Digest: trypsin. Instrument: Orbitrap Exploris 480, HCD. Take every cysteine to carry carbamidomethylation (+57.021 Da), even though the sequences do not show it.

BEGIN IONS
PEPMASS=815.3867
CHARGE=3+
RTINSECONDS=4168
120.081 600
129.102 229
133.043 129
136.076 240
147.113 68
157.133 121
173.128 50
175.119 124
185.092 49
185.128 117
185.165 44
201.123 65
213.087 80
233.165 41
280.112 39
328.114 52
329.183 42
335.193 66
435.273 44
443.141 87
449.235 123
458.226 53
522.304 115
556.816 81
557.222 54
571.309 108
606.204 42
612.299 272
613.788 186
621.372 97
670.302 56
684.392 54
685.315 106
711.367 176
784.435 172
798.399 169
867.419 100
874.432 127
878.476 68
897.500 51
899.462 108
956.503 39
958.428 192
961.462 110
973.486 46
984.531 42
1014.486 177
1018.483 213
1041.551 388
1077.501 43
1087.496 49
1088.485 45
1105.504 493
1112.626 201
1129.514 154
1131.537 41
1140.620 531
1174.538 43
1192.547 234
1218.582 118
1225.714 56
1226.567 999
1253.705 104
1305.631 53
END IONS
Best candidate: KPDSQEICFIPDDDYVSFIR [secure, 99%]
Modified residues: only the fixed ones
Molecular formula: C109H162N26O36S
Calculated monoisotopic mass: 2443.1366 Da
Precursor error: +0.7 ppm
Explained intensity: 53%
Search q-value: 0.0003
Measured neutral mass: 2443.138 Da
Order not fixed by the main ion series: K1-E6, F18-I19
Marked peaks: {"1226.567": "y10", "120.081": "Imm-F", "1105.504": "b9", "136.076": "Imm-Y", "958.428": "b8", "613.788": "y10(2+)", "1014.486": "y8", "784.435": "y6", "798.399": "b7", "1129.514": "y9", "133.043": "Imm-C(cam)", "175.119": "y1", "1218.582": "b10", "522.304": "y4", "899.462": "y7", "685.315": "b6", "621.372": "y5", "443.141": "internal PDDD", "213.087": "internal PD", "670.302": "internal PDSQEI", "557.222": "internal PDSQE", "458.226": "internal SQEI", "328.114": "internal PDD", "185.092": "internal PD-CO", "1087.496": "b9-H2O", "435.273": "y3", "1077.501": "a9", "606.204": "internal PDDDY"}
Probable second peptide in the scan: LAFFRVYSGVLSSGSYVYNSTK (3+, m/z 815.75): y1 147.113, b2 185.128, y3 335.193, y4 449.235, y5 612.299, y6 711.367, y7 874.432, b7 897.500, y8 961.462, b8 984.531, y9 1018.483, b9 1041.551, b10 1140.620, y11 1192.547, b11 1253.705, y12 1305.631